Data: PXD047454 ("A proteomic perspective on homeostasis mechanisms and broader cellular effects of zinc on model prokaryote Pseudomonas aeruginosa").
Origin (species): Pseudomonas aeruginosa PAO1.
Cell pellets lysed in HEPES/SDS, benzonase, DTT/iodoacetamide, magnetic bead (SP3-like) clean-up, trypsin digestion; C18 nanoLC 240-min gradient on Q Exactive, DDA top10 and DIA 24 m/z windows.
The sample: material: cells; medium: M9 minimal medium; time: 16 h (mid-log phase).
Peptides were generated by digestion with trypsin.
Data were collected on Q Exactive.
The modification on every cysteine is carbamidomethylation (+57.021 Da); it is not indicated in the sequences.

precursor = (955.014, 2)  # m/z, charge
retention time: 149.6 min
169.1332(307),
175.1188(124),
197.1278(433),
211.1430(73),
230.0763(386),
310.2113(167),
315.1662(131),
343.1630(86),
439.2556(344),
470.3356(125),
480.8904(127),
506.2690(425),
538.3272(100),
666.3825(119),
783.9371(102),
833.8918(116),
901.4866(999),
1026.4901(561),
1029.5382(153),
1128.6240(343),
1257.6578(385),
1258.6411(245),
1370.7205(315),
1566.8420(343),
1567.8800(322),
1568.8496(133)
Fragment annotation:
175.1188 y1+ +R
506.2690 y4+ +PAY
901.4866 y8+
1029.5382 y9+ +Q
1128.6240 y10+ +V
1257.6578 y11+ +E
1370.7205 y12+ +I
1566.8420 y14+ +PV
783.9371 y14++
230.0763 b3+ +DGG
343.1630 b4+ +L
315.1662 a4+
169.1332 int(PV-CO)
197.1278 int(PV)
211.1430 int(LP)
310.2113 int(LPV)
439.2556 int(PVIE)
666.3825 int(PVIEVQ)
Matches:
#1 DGGLPVIEVQPQGLPAYR	firm
Modifications: none
Calculated monoisotopic mass: 1908.0105 Da
Bond coverage: 9 of 17
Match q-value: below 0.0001
From protein: Probable oligopeptidase (PA1304, Q9I440)
Protein positions: 334-351
Taxon: Pseudomonas aeruginosa
Stretches of unproven order: D1-G3, P5-V6, P11-L14, P15-Y17